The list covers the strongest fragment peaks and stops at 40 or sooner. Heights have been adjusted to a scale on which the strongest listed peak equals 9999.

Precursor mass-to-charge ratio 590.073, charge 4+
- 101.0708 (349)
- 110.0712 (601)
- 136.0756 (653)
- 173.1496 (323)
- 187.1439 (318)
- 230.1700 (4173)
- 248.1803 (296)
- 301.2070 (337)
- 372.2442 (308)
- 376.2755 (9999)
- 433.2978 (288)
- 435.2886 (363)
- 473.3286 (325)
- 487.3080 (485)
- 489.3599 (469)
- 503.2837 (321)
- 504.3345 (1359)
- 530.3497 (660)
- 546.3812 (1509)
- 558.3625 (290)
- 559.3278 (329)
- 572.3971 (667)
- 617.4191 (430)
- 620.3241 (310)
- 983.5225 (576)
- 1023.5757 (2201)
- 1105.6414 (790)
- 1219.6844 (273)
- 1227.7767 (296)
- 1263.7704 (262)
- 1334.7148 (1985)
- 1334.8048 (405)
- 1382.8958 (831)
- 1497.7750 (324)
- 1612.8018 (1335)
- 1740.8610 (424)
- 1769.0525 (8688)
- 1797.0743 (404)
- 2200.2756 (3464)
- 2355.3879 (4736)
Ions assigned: {"imm Q": 101.07, "imm Y": 136.08, "tag ion": 230.17, "y1": 376.28, "y2-NH3": 487.31, "y6-H2O^2": 503.28, "y2": 504.33, "y3": 617.42, "b3": 620.32, "y6": 1023.58, "b5": 1105.64, "b6": 1219.68, "b7": 1334.71, "b8": 1497.78, "b9": 1612.80, "b10": 1740.86}
Best candidate: [TMT6plex]-FDQQK[TMT6plex]NDYDQLQK[TMT6plex]
How sure: 99%
Chemical formula: C96[13C]12H168N23[15N]3O32
Matched intensity: 49%
From protein: Desmoplakin (DSP, P15924)
Protein positions: 1132-1144
Species: Homo sapiens

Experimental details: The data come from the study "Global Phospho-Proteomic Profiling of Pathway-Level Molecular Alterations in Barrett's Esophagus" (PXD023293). Taxonomy: Homo sapiens. The sample: material: esophageal biopsy; multiplexed: Barrett's esophagus, paired adjacent normal and non-Barrett's control biopsies. Digested with trypsin. Source instrument: Q Exactive HF-X. The software merged each recognised isotope cluster into one peak at charge 1.